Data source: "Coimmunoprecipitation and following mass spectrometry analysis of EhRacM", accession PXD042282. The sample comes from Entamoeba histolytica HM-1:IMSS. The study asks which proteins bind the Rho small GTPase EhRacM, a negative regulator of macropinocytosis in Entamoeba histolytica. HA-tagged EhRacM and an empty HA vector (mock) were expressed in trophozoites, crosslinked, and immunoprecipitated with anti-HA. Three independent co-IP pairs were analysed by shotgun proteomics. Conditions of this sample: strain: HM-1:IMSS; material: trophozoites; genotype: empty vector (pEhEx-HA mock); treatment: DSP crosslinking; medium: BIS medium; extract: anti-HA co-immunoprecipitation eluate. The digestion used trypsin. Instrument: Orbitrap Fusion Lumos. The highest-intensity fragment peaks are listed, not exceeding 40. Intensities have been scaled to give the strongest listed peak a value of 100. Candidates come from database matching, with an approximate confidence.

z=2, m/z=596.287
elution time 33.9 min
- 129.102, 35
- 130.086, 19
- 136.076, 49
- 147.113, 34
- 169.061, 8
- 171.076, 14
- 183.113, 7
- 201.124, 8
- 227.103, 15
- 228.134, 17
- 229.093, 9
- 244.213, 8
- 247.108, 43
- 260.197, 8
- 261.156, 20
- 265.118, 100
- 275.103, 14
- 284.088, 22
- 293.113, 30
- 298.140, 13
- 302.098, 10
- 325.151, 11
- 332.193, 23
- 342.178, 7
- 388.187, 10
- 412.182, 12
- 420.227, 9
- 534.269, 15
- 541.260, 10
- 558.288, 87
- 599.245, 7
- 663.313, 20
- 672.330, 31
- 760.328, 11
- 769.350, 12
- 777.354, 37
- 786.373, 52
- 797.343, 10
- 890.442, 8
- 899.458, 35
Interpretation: EYLNNPEANK
ID confidence: 0.99
Modifications: none
Precursor neutral mass: 1190.559 Da
Ions assigned: 265.118 = a(2), 558.288 = y(5), 786.373 = y(7), 136.076 = imm. Y, 899.458 = y(8), 129.102 = y(1)-H2O, 147.113 = y(1), 672.330 = y(6), 293.113 = b(2), 332.193 = y(3), 261.156 = y(2), 130.086 = y(1)-NH3, 228.134 = internal-LN, 227.103 = internal-PE, 275.103 = b(2)-H2O, 298.140 = internal-PEA, 412.182 = internal-NPEA, 769.350 = y(7)-NH3, 388.187 = b(3)-H2O, 541.260 = y(5)-NH3, 229.093 = internal-NN, 342.178 = internal-LNN